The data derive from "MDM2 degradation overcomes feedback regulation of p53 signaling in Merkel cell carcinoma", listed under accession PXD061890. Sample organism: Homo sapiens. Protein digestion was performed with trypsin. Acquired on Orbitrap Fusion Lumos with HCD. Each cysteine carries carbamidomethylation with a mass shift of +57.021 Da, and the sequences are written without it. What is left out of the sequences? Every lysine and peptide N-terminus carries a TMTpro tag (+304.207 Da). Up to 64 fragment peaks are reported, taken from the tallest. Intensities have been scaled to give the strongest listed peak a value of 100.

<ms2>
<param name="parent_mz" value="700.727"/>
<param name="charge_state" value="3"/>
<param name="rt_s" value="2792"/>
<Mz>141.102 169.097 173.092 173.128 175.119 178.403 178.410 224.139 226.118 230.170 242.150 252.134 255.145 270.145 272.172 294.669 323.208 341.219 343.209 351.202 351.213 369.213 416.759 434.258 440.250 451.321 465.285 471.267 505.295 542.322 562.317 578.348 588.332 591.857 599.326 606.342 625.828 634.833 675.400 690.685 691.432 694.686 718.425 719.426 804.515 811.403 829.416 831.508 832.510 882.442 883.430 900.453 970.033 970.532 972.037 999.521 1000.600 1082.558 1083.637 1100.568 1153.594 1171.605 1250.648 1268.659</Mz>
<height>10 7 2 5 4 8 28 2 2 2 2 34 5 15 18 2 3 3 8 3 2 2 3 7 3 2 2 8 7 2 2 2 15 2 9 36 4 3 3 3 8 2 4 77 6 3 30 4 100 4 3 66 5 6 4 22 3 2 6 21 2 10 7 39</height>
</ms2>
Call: EATLLPATVAETQQAPR
Probability correct: 0.99
Alternative assignments: none found
Monoisotopic mass: 2099.1547 Da | Matched intensity: 85% | Bond coverage: 15 of 16 | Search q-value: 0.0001 | Organism: Homo sapiens
Peak assignments: 832.510 -> b5; 719.426 -> b4; 900.453 -> y8; 1268.659 -> y12; 606.342 -> b3; 252.134 -> int(PAT-H2O); 829.416 -> y7; 999.521 -> y9; 1100.568 -> y10; 272.172 -> y2; 270.145 -> int(PAT); 588.332 -> b3-H2O; 1171.605 -> y11; 141.102 -> int(PA-CO); 599.326 -> y5; 343.209 -> y3; 691.432 -> a4; 471.267 -> y4; 505.295 -> b2; 434.258 -> b1; 1250.648 -> y12-H2O; 169.097 -> int(PA); 804.515 -> a5; 1083.637 -> b8-H2O; 255.145 -> y2-NH3; 882.442 -> y8-H2O; 175.119 -> y1; 625.828 -> y12-H2O++; 811.403 -> y7-H2O; 1000.600 -> b7; 883.430 -> y8-NH3; 634.833 -> y12++; 440.250 -> int(PATVA); 1153.594 -> y11-H2O; 369.213 -> int(PATV); 1082.558 -> y10-H2O; 578.348 -> a3; 173.092 -> int(AT)